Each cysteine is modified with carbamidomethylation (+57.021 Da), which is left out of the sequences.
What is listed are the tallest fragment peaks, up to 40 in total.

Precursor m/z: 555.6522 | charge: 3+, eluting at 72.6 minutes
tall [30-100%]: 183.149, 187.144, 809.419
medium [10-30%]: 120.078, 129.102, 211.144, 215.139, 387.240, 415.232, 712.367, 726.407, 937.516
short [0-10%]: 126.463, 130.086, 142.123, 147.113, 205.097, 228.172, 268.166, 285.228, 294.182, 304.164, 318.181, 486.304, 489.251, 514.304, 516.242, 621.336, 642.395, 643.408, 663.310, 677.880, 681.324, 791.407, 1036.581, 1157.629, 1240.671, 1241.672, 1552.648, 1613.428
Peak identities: 147.113 = y(1) +K, 294.182 = y(2) +F, 712.367 = y(6), 809.419 = y(7) +P, 937.516 = y(8) +K, 1036.581 = y(9) +V, 1240.671 = y(11) +GF, 215.139 = b(2) +TL, 129.102 = y(1)-H2O, 130.086 = y(1)-NH3, 791.407 = y(7)-H2O, 677.880 = b(13)-NH3^2+, 187.144 = a(2), 183.149 = internal LP-CO, 205.097 = internal GF, 211.144 = internal LP, 228.172 = internal VK, 268.166 = internal PLG, 304.164 = internal GFV, 318.181 = internal LGF, 415.232 = internal PLGF, 514.304 = internal PLGFV, 516.242 = internal PPSSF, 642.395 = internal PLGFVK, 663.310 = internal PPSSFF, 120.078 = F immonium
Best match: TLPLGFVKPPSSFFK (secure)
Chemical formula: C83H125N17O19; Explained intensity: 85%; Cleavages seen: 8 of 14; Protein match: Ankyrin repeat protein (SMACR_01231, A0A8S8ZIC5); Protein positions: 108-122; Taxon: Sordaria macrospora; Measured neutral mass: 1663.935 Da

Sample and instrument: The sample under study is from Sordaria macrospora. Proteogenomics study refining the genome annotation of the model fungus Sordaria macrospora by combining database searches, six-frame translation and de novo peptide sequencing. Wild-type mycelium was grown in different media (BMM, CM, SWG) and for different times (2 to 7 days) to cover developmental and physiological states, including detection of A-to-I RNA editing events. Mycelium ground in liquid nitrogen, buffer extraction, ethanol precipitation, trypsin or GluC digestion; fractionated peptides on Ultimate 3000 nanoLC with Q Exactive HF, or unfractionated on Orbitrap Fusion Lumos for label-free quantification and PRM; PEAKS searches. Recorded for this sample: strain: R19027 (wild type); genotype: wild type; genome: PRJNA391581; material: mycelium; time: 7 days; medium: BMM liquid medium; method: trypsin digestion, pH 8. Cleavage enzyme: trypsin.